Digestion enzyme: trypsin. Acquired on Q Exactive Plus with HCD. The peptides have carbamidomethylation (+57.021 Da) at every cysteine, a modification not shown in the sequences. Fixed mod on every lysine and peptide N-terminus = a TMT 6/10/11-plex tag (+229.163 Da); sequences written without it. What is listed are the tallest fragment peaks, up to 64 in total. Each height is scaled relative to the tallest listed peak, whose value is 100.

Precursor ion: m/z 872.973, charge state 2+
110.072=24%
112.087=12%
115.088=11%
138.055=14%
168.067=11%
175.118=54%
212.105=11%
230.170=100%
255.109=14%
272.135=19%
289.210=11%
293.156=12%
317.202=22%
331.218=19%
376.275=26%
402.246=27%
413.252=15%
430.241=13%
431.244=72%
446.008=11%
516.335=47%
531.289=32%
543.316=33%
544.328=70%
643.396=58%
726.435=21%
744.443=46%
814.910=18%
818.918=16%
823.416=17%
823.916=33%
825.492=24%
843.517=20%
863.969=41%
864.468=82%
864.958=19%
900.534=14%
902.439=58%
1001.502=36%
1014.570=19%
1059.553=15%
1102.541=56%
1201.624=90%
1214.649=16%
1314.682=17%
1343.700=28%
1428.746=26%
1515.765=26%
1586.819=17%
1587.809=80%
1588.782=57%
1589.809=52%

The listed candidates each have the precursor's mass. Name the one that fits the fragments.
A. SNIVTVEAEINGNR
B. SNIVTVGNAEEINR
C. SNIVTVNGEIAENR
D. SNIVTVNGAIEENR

B. b and y ions that find a matching peak: 13 for A, 19 for B, 14 for C and 14 for D.

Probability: 99%
Annotated peaks: intact tag at 230.170, y11 at 1201.624, precursor-NH3++ at 864.468, b2 at 431.244, b3 at 544.328, b4 at 643.396, y8 at 902.439, y10 at 1102.541, y1 at 175.118, a3 at 516.335, b5 at 744.443, precursor-H2O++ at 863.969, y9 at 1001.502, y4 at 531.289, b11 at 1343.700, y3 at 402.246, y13 at 1428.746, b6-H2O at 825.492, b1 at 317.202, b5-H2O at 726.435, b6 at 843.517, y2-NH3 at 272.135, b8 at 1014.570, y12 at 1314.682, b10 at 1214.649, b7 at 900.534, imm. R-NH3 at 112.087, a1 at 289.210